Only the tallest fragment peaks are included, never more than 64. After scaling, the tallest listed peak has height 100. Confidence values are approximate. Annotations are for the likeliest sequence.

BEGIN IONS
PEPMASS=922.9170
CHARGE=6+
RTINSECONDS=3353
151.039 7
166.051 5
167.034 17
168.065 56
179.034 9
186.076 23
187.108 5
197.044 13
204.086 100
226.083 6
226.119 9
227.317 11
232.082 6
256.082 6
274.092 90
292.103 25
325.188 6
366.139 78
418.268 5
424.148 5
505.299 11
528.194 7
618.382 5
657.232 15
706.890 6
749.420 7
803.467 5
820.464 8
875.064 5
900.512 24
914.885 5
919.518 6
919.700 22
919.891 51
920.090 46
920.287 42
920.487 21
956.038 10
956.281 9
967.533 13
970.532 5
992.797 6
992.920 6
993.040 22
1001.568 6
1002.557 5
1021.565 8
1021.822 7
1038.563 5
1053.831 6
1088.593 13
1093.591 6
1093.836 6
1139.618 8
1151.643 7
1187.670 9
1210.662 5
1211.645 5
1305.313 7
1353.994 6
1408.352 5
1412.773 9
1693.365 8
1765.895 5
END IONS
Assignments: none
Peptide call: not identified
Neutral mass: 5531.458 Da

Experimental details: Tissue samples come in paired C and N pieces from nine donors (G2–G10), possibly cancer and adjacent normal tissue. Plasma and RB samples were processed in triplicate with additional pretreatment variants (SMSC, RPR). Conditions of this sample: material: plasma. Protein digestion was performed with trypsin. Peptides were fragmented with HCD.